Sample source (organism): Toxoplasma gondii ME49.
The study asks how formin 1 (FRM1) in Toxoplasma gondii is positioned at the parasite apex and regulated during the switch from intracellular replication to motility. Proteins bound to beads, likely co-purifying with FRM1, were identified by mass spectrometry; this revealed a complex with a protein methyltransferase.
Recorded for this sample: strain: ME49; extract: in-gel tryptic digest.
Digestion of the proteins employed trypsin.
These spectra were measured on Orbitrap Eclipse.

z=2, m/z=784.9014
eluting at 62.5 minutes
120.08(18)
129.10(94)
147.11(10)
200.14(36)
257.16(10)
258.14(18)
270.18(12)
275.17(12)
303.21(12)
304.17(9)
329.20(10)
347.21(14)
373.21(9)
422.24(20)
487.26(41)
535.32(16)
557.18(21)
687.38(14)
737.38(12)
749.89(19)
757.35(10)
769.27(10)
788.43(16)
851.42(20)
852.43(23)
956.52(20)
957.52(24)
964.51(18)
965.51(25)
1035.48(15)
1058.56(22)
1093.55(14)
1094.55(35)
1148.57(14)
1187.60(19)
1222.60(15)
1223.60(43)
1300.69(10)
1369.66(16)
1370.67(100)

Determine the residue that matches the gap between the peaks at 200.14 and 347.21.
The interval measures 147.07 and matches phenylalanine (F), residue mass 147.07.

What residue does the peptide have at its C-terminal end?
It is lysine (K).

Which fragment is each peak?
147.11 y1, 275.17 y2, 422.24 y3, 535.32 y4, 737.38 y6, 851.42 y7, 964.51 y8, 1093.55 y9, 1222.60 y10, 1369.66 y11, 200.14 b2, 347.21 b3, 129.10 y1-H2O, 257.16 y2-H2O, 258.14 y2-NH3, 329.20 b3-H2O, 120.08 Imm-F

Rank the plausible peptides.
AKFEELNSDLFQK (99%)
Another precursor seems to contribute: GLVLEGADVNALDKR/2 at m/z 785.43, with 270.18 b3, 303.21 y2, 1058.56 y10, 1187.60 y11, 1300.69 y12